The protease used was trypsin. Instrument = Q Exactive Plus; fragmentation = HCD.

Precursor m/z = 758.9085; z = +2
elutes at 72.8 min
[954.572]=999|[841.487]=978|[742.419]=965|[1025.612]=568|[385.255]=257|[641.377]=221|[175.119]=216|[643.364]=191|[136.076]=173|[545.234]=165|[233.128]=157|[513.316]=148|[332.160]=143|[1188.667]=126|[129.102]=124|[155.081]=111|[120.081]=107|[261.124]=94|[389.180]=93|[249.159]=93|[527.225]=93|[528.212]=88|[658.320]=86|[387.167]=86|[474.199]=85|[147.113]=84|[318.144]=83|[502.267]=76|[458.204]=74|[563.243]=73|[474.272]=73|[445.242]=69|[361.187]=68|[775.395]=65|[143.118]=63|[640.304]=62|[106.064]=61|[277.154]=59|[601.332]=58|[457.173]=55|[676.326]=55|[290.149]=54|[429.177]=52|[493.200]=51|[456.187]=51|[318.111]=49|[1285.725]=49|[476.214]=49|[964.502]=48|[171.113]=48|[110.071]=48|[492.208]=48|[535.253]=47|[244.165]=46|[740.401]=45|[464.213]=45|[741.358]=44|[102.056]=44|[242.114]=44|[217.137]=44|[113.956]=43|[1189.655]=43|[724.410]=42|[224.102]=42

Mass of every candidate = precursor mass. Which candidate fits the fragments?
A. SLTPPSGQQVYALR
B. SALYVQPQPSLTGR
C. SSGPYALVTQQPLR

Answer C: SSGPYALVTQQPLR. Ion types: b and y; matched: 1 for A, 1 for B and 15 for C.

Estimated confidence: 0.99
Peak labels: 175.119 -> y1+ +R, 385.255 -> y3+ +PL, 513.316 -> y4+ +Q, 641.377 -> y5+ +Q, 742.419 -> y6+ +T, 841.487 -> y7+ +V, 954.572 -> y8+ +L, 1025.612 -> y9+ +A, 1188.667 -> y10+ +Y, 1285.725 -> y11+ +P, 643.364 -> y11++, 492.208 -> b5+, 563.243 -> b6+ +A, 676.326 -> b7+ +L, 775.395 -> b8+ +V, 724.410 -> y6-H2O+, 474.199 -> b5-H2O+, 545.234 -> b6-H2O+, 658.320 -> b7-H2O+, 464.213 -> a5+, 535.253 -> a6+, 155.081 -> internal-GP, 224.102 -> internal-SGP-H2O, 233.128 -> internal-PY-CO, 242.114 -> internal-SGP, 261.124 -> internal-PY, 318.144 -> internal-GPY, 332.160 -> internal-PYA, 389.180 -> internal-GPYA, 445.242 -> internal-PYAL, 136.076 -> imm(Y)